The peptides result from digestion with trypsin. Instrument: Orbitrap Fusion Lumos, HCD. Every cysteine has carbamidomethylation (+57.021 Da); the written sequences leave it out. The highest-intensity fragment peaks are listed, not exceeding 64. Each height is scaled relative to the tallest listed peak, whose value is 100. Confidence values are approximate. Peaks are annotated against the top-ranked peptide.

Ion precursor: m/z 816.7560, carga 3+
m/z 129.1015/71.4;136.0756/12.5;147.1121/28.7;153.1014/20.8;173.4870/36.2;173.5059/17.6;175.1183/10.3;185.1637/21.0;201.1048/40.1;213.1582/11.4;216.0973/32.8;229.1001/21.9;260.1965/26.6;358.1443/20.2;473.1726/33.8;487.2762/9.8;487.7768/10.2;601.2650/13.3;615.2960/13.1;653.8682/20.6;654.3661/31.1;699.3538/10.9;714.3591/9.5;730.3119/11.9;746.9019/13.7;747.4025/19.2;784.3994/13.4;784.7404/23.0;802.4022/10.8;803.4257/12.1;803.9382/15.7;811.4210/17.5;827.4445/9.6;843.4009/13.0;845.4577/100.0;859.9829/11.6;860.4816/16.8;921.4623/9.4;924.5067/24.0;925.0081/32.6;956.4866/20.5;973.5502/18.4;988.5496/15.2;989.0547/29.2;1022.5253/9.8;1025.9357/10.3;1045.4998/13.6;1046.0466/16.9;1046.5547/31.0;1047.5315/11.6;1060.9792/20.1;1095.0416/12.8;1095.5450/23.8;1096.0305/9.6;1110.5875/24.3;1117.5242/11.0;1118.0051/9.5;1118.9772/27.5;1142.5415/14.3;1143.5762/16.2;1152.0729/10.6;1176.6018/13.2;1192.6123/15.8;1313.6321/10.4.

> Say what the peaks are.
  147.1121 y1 +K
  260.1965 y2 +I
  845.4577 y7
  973.5502 y8 +K
  487.2762 y8++
  653.8682 y11++ +YGL
  746.9019 y13++ +GE
  803.4257 y14++ +L
  859.9829 y15++ +L
  924.5067 y16++ +E
  988.5496 y17++ +K
  1046.0466 y18++ +D
  1110.5875 y19++ +E
  229.1001 b2 +PM
  358.1443 b3 +E
  473.1726 b4 +D
  601.2650 b5 +K
  730.3119 b6 +E
  843.4009 b7 +L
  956.4866 b8 +L
  1142.5415 b10 +GE
  802.4022 b14++
  1045.4998 b18++
  1095.0416 b19++ +V
  129.1015 y1-H2O
  827.4445 y7-H2O
  201.1048 a2
  185.1637 internal VI-CO
  213.1582 internal VI
  699.3538 internal PQCTVI
  136.0756 immonium Y
  487.7768 y8++ 13C
  654.3661 y11++ 13C
  747.4025 y13++ 13C
  860.4816 y15++ 13C
  925.0081 y16++ 13C
  989.0547 y17++ 13C
  1046.5547 y18++ 13C
  1095.5450 b19++ 13C

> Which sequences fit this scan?
PMEDKELLGEYGLKPQCTVIK (prob. 99%)

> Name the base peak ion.
That's y7 at m/z 845.4577, in other words the last 7 residues (PQCTVIK), charge 1+.